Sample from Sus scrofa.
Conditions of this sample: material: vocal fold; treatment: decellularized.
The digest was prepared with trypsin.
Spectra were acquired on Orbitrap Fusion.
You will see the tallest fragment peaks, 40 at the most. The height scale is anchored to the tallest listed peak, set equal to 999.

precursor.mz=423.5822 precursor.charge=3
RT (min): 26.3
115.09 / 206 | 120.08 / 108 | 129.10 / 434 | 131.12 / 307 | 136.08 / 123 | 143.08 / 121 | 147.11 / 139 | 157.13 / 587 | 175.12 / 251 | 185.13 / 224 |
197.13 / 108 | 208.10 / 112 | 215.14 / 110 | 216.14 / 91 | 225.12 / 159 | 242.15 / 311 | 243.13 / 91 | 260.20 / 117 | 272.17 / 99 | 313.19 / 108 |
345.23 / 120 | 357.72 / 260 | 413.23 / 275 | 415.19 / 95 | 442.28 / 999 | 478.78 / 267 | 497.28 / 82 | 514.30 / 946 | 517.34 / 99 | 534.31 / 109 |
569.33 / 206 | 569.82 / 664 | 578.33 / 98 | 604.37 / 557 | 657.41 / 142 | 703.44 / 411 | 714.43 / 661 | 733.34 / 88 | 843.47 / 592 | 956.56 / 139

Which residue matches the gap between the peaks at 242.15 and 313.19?
The residue matching the gap of 71.04 is alanine (A), residue mass 71.04.

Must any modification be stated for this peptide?
No.

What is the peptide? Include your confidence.
#1 LQALEGSKPGLR (99%)

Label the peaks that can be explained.
* 157.13 = int. AL-28
* 175.12 = y1
* 185.13 = int. AL
* 215.14 = int. LE-28
* 216.14 = int. SK
* 225.12 = b2-17
* 242.15 = b2
* 243.13 = int. LE
* 313.19 = b3
* 345.23 = y3
* 357.72 = y7^2
* 413.23 = y8-18^2
* 442.28 = y4
* 478.78 = y9^2
* 514.30 = y10^2
* 569.33 = y11-18^2
* 569.82 = y11-17^2
* 578.33 = y11^2
* 657.41 = y6
* 714.43 = y7
* 843.47 = y8
* 956.56 = y9

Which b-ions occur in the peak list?
b2 and b3.

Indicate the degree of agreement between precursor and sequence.
Theoretical m/z = 423.5822, thus error = -0.1 ppm.

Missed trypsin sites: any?
Missed sites: 0.